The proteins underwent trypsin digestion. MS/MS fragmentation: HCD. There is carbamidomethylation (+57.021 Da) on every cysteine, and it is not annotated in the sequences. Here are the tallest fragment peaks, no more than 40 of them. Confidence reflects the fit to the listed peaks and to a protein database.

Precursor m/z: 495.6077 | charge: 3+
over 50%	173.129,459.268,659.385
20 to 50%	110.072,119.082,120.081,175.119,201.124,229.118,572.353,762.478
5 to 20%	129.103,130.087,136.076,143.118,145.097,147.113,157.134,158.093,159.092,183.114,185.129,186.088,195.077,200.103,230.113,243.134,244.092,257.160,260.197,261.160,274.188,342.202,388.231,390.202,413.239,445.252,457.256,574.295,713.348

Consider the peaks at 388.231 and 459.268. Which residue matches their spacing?
Gap of 71.037 observed, consistent with residue mass 71.037 for alanine (A).

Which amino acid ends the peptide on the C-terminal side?
Arginine, R.

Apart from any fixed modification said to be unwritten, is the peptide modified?
Nope.

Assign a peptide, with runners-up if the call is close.
IDLAQDGLSIANVR
Estimated probability: 99%

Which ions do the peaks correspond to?
157.134 [LA-CO internal], 158.093 [y1-NH3], 175.119 [y1], 185.129 [LA internal], 186.088 [AN internal], 200.103 [AQ internal], 201.124 [a2], 229.118 [b2], 244.092 [QD internal], 257.160 [y2-NH3], 274.188 [y2], 342.202 [b3], 388.231 [y3], 413.239 [b4], 459.268 [y4], 572.353 [y5], 659.385 [y6], 713.348 [b7]

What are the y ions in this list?
y1, y2, y3, y4, y5 and y6.